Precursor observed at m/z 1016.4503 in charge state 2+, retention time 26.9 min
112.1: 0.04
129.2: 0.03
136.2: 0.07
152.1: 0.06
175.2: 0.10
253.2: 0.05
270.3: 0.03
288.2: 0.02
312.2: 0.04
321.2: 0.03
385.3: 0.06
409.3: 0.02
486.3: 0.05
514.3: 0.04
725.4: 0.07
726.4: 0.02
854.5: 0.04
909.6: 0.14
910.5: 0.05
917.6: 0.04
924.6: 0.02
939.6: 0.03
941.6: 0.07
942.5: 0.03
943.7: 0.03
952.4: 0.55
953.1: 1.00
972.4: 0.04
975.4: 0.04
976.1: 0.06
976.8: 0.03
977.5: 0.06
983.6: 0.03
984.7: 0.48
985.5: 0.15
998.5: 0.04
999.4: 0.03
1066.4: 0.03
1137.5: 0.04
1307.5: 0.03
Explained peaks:
175.2,y1
725.4,y6
136.2,Imm-Y
385.3,b3
253.2,b2-NH3
486.3,a4
854.5,y7
514.3,b4
321.2,y2-NH3
1307.5,b11
270.3,b2
726.4,y6 13C
Putative peptide: IRDEM(+15.99)GLAM(+15.99)EEGC(+57.02)GIYR
Confidence in the match: fairly confident
PTMs: oxidation on M5, oxidation on M9 and carbamidomethylation on C13; Elemental formula: C82H134N24O30S3; Calculated monoisotopic mass: 2030.8860 Da; Precursor error: +0.0 ppm; Matched intensity: 16%; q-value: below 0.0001

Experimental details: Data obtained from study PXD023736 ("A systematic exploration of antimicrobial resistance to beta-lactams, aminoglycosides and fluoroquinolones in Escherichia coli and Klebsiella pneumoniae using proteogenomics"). Species of origin: Escherichia coli. The digesting enzyme was trypsin. Acquisition: HCD on Orbitrap Fusion Lumos. Fragment masses are of low resolution, good to about 0.5 m/z.